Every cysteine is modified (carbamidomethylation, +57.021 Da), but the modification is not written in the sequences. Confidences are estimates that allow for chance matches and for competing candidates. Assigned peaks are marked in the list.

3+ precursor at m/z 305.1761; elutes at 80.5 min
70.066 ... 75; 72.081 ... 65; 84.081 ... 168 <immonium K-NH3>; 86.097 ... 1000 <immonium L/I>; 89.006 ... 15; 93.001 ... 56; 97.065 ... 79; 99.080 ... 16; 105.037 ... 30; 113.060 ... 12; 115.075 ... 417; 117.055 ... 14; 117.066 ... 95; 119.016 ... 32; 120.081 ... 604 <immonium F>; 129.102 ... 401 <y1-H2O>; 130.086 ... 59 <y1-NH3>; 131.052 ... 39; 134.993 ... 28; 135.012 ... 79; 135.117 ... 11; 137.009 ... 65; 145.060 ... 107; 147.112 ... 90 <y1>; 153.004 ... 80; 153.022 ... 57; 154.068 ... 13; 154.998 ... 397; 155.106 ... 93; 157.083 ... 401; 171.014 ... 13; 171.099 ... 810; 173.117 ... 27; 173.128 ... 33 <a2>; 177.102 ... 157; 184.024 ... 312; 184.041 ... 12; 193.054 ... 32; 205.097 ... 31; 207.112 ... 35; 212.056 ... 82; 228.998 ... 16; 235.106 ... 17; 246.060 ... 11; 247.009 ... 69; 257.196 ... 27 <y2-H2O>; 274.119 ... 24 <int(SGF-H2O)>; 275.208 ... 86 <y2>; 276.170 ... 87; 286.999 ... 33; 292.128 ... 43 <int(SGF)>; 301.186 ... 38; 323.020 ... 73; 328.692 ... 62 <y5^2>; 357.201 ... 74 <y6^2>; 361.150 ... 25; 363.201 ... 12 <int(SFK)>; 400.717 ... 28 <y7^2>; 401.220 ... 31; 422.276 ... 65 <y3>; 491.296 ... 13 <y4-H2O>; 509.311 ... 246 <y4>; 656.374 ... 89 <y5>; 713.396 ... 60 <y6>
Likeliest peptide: LSGFSFKK (confidence 99%)
Modifications: none; Calculated monoisotopic mass: 912.5069 Da; Error: -0.5 ppm; Intensity explained: 43%; Bond coverage: 7 of 7; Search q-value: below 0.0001; Neutral mass: 912.506 Da; Order not shown by the fragments: none

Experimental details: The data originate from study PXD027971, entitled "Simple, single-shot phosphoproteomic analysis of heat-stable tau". The study's record names Macaca mulatta and Rattus norvegicus. The proteins underwent trypsin digestion. Instrument = Q Exactive.